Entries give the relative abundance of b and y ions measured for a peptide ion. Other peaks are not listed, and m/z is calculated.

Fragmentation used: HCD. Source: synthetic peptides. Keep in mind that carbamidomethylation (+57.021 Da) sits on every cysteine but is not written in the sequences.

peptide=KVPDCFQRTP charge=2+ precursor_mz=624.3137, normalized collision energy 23
116.071:2 "y1" | 217.118:1 "y2" | 228.171:22 "b2" | 373.219:2 "y3" | 440.250:5 "b4" | 501.278:1 "y4" | 510.732:100 "y8^2" | 516.258:2 "b8^2" | 560.266:16 "y9^2" | 566.782:12 "b9^2" |
648.346:1 "y5" | 808.377:10 "y6" | 923.404:2 "y7" | 1020.457:64 "y8" | 1119.525:4 "y9"

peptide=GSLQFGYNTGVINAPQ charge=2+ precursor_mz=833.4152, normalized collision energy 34
145.061:1 "b2" | 147.076:18 "y1" | 244.129:100 "y2" | 258.145:2 "b3" | 315.166:8 "y3" | 386.203:2 "b4" | 429.209:1 "y4" | 533.272:2 "b5" | 542.293:1 "y5" | 590.293:1 "b6" |
698.383:1 "y7" | 753.357:1 "b7" | 867.400:1 "b8" | 968.447:1 "b9" | 1025.469:1 "b10" | 1124.537:1 "b11" | 1422.701:1 "b14"

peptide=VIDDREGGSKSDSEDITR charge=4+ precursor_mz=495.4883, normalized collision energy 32
175.119:8 "y1" | 213.160:6 "b2" | 276.167:4 "y2" | 389.251:11 "y3" | 461.709:1 "y8^2" | 504.278:12 "y4" | 512.913:7 "y14^3" | 525.757:4 "y9^2" | 551.255:30 "y15^3" | 589.598:100 "y16^3" |
602.278:3 "b17^3" | 626.294:4 "y12^2" | 627.292:66 "y17^3" | 633.320:9 "y5" | 720.352:18 "y6" | 826.380:2 "y15^2" | 835.379:13 "y7" | 883.893:3 "y16^2" | 922.411:24 "y8"

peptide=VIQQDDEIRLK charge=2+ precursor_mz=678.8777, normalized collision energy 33
147.113:9 "y1" | 213.160:36 "b2" | 260.197:8 "y2" | 329.716:2 "y5^2" | 341.218:18 "b3" | 387.229:5 "y6^2" | 416.298:27 "y3" | 444.743:3 "y7^2" | 469.277:2 "b4" | 508.772:5 "y8^2" |
529.382:32 "y4" | 572.801:24 "y9^2" | 584.304:2 "b5" | 629.344:22 "y10^2" | 658.425:40 "y5" | 699.331:2 "b6" | 773.452:47 "y6" | 888.479:80 "y7" | 1016.537:100 "y8" | 1097.559:5 "b9" |
1144.596:79 "y9" | 1257.680:5 "y10"

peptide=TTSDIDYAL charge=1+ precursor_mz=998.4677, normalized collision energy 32
132.102:2 "y1" | 203.103:56 "b2" | 203.139:9 "y2" | 290.135:5 "b3" | 405.162:100 "b4" | 518.246:13 "b5" | 633.273:23 "b6" | 796.336:4 "b7"

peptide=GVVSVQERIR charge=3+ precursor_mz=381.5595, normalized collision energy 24
157.097:6 "b2" | 175.119:1 "y1" | 222.656:1 "y3^2" | 256.166:1 "b3" | 288.203:1 "y2" | 343.198:1 "b4" | 351.206:1 "y5^2" | 400.741:5 "y6^2" | 444.257:43 "y7^2" | 484.780:2 "b9^2" |
493.791:100 "y8^2" | 699.367:1 "b7" | 701.405:1 "y5"

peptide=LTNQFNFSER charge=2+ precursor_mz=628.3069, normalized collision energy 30
175.119:17 "y1" | 215.139:26 "b2" | 304.162:8 "y2" | 329.182:8 "b3" | 391.194:28 "y3" | 457.241:7 "b4" | 464.220:2 "y7^2" | 521.241:7 "y8^2" | 538.262:27 "y4" | 571.765:5 "y9^2" |
604.309:4 "b5" | 652.305:65 "y5" | 799.373:100 "y6" | 927.432:37 "y7" | 1041.475:62 "y8" | 1142.522:14 "y9"

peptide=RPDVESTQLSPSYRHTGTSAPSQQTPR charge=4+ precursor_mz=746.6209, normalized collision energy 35
175.119:9 "y1" | 254.161:14 "b2" | 272.172:13 "y2" | 369.188:15 "b3" | 407.214:23 "y7^2" | 468.257:17 "b4" | 501.278:9 "y4" | 597.299:35 "b5" | 629.337:14 "y5" | 684.331:27 "b6" |
684.337:27 "y13^2" | 716.369:30 "y6" | 767.384:21 "y21^3" | 785.379:17 "b7" | 796.395:9 "y22^3" | 813.421:71 "y7" | 843.919:6 "y15^2" | 884.458:12 "y8" | 887.435:10 "y16^2" | 913.437:68 "b8" |
927.958:9 "b16^2" | 935.961:100 "y17^2" | 971.490:20 "y9" | 979.477:56 "y18^2" | 1026.521:7 "b9" | 1036.019:25 "y19^2" | 1072.538:15 "y10" | 1113.553:8 "b10" | 1129.560:8 "y11" | 1230.607:7 "y12"

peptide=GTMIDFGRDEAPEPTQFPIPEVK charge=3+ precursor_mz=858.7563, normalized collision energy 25
147.113:7 "y1" | 159.076:6 "b2" | 246.181:8 "y2" | 290.117:11 "b3" | 403.201:7 "b4" | 472.277:52 "y4" | 578.324:100 "y10^2" | 682.413:55 "y6" | 691.372:65 "y12^2" | 710.314:10 "b13^2" |
726.890:7 "y13^2" | 809.364:9 "b15^2" | 829.482:26 "y7" | 946.928:16 "b17^2" | 955.486:16 "y17^2" | 1029.021:11 "y18^2" | 1058.588:12 "y9" | 1086.534:32 "y19^2" | 1122.488:15 "b10" | 1143.076:12 "y20^2" |
1155.641:47 "y10" | 1193.526:73 "b11" | 1208.596:8 "y21^2" | 1419.621:48 "b13"

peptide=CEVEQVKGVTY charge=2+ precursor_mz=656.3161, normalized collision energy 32
182.081:41 "y1" | 283.129:45 "y2" | 290.081:100 "b2" | 389.149:34 "b3" | 439.219:3 "y4" | 465.721:5 "b8^2" | 518.192:12 "b4" | 567.314:32 "y5" | 646.250:13 "b5" | 666.382:13 "y6" |
745.319:13 "b6" | 794.441:7 "y7" | 923.483:17 "y8" | 930.435:16 "b8" | 1022.552:20 "y9" | 1029.503:14 "b9"